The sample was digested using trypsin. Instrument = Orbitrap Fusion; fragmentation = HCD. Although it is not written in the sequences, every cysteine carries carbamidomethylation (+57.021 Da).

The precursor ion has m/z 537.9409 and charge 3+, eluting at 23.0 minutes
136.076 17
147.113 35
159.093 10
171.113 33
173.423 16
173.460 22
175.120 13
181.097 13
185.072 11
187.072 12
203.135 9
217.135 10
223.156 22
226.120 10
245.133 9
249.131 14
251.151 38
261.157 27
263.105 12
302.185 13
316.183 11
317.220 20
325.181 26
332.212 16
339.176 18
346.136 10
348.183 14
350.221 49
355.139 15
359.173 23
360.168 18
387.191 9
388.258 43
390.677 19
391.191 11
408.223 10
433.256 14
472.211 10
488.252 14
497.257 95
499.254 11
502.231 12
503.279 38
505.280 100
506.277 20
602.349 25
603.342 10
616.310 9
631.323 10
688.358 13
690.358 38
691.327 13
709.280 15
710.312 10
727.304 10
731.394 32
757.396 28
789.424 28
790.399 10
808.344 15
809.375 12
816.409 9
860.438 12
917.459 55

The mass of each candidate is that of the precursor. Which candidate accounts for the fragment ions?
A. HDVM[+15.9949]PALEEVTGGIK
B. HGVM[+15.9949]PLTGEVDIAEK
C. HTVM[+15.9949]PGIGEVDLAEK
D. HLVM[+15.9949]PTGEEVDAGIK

D; HLVM[+15.9949]PTGEEVDAGIK. Matched ions (b and y): 2 for A, 2 for B, 2 for C and 13 for D.

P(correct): 99%
Fragment assignments: [(147.113, "y1"), (223.156, "a2"), (249.131, "b4^2+"), (251.151, "b2"), (317.220, "y3"), (332.212, "b3-18"), (339.176, "b6-18^2+"), (348.183, "b6^2+"), (350.221, "b3"), (388.258, "y4"), (433.256, "b4-64"), (497.257, "b4"), (503.279, "y5"), (602.349, "y6"), (731.394, "y7"), (860.438, "y8"), (917.459, "y9")]